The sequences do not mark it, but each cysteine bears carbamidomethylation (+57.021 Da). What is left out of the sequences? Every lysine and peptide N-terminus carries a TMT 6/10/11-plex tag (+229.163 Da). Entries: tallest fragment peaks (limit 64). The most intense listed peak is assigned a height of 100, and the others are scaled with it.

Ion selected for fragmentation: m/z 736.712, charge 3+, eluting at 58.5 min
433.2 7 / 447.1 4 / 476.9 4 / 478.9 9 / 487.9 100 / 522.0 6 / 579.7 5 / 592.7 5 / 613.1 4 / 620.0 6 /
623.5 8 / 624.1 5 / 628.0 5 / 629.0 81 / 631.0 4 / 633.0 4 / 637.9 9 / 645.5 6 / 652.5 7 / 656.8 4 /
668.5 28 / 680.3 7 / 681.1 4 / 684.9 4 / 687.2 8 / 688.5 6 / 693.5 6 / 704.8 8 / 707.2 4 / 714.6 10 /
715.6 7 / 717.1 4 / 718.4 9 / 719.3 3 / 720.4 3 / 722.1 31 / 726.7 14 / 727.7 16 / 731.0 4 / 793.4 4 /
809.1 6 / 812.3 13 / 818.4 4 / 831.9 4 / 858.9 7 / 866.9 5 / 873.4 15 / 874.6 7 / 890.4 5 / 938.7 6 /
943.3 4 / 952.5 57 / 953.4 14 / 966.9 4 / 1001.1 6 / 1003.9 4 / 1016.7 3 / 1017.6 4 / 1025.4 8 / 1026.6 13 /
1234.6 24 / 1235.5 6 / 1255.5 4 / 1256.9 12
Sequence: TVTLGGDVFDPHGTLSGGAR plus a sodium ion in place of a proton (+21.982 Da), site not determined
Estimated confidence: 40%
Precursor neutral mass: 2207.114 Da
Annotation: {"447.1": "y5", "476.9": "y10++", "629.0": "b10++", "668.5": "y13++ or b11-H2O++", "718.4": "y8", "719.3": "y8 iso1", "873.4": "b7", "874.6": "b7 iso1", "952.5": "y10", "1017.6": "b19++"}

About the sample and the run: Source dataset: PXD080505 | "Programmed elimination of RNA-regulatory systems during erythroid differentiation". Species listed for the study: Homo sapiens and Mus musculus. Sorted reticulocytes lysed in urea, reduced/alkylated, chloroform-methanol precipitated, Trypsin/LysC digested, TMT labeled, pooled, basic pH reversed-phase fractionated (12 fractions), nanoLC on Accucore C18, Orbitrap Lumos/Ascend with FAIMS in SPS-MS3 mode. enzyme=trypsin. Note that fragmentation was by CID. Fragment tolerance: 0.5 m/z.